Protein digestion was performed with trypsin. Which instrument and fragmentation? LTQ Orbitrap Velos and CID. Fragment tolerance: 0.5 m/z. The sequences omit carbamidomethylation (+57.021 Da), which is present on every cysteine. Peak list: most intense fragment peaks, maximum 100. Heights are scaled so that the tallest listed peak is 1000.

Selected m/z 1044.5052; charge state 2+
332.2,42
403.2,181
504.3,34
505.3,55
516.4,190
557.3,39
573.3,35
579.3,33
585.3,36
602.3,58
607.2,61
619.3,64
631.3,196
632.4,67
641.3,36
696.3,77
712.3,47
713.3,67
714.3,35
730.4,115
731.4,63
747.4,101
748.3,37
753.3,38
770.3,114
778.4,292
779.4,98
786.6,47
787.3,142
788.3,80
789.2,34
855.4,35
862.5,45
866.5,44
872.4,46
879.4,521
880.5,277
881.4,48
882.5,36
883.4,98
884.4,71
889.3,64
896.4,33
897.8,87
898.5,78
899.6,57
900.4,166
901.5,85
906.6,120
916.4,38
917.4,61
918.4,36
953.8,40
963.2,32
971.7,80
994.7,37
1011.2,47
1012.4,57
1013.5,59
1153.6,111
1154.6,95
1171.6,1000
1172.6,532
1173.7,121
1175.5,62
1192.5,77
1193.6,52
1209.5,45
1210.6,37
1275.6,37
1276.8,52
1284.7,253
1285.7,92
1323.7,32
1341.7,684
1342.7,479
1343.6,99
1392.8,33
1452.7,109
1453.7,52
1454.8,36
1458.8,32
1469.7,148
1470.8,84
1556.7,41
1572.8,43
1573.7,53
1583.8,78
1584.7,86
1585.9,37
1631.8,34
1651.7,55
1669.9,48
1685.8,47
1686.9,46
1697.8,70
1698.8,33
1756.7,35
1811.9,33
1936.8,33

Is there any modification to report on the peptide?
Modifications to report: none.

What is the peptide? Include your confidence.
* YINNNQGIEYTFDIANAK - 99%

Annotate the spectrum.
mz,ion
332.2,y3
403.2,y4
505.3,b4
516.4,y5
602.3,b5-NH3
619.3,b5
631.3,y6
632.4,y6 13C
730.4,b6-NH3
731.4,b6-NH3 13C
747.4,b6
748.3,b6 13C
778.4,y7
779.4,y7 13C
787.3,b7-NH3
788.3,b7-NH3 13C
879.4,y8
880.5,y8 13C
900.4,b8-NH3
901.5,b8-NH3 13C
906.6,y16^2
917.4,b8
918.4,b8 13C
1153.6,y10-H2O
1154.6,y10-H2O 13C
1171.6,y10
1172.6,y10 13C
1192.5,b10-NH3
1193.6,b10-NH3 13C
1209.5,b10
1210.6,b10 13C
1284.7,y11
1285.7,y11 13C
1323.7,y12-H2O
1341.7,y12
1342.7,y12 13C
1452.7,y13-NH3
1453.7,y13-NH3 13C
1469.7,y13
1470.8,y13 13C
1572.8,b13
1573.7,b13 13C
1583.8,y14
1584.7,y14 13C
1685.8,b14
1686.9,b14 13C
1697.8,y15
1698.8,y15 13C
1811.9,y16

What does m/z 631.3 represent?
m/z 631.3 corresponds to y6, i.e. the last 6 residues (DIANAK), charge 1+.